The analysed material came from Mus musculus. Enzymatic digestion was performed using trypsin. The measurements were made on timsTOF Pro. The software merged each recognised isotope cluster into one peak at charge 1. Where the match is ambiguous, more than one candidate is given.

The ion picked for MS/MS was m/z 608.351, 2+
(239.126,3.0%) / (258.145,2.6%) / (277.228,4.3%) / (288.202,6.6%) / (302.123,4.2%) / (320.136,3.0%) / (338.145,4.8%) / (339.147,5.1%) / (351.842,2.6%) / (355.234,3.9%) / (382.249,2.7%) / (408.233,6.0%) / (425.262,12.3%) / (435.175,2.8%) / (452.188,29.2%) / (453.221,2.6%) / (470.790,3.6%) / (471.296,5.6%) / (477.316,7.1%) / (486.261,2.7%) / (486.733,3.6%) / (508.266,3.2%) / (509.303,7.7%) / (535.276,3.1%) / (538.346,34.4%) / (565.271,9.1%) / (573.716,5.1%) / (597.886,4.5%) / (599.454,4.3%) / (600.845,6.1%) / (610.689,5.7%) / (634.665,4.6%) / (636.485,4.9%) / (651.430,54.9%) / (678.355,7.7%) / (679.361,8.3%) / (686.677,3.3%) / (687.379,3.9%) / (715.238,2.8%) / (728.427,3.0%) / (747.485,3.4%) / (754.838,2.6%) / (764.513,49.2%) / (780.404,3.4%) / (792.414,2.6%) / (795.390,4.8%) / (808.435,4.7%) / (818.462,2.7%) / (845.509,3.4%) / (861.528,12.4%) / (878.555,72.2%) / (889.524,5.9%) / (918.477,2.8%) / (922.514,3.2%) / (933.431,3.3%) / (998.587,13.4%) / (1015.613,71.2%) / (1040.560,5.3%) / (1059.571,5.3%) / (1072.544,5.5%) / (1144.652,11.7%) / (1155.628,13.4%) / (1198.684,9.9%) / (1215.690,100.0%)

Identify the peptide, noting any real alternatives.
1. AEHNLLLHLR | confident

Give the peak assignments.
288.202: y2
320.136: b3-H2O
338.145: b3
408.233: y3-NH3
425.262: y3
452.188: b4
477.316: int. LLLH
538.346: y4
565.271: b5
651.430: y5
678.355: b6
747.485: y6-NH3
764.513: y6
861.528: y7-NH3
878.555: y7
998.587: y8-NH3
1015.613: y8
1144.652: y9
1215.690: prec

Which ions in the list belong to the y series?
y2, y3, y4, y5, y6, y7, y8 and y9.

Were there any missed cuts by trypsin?
No missed sites.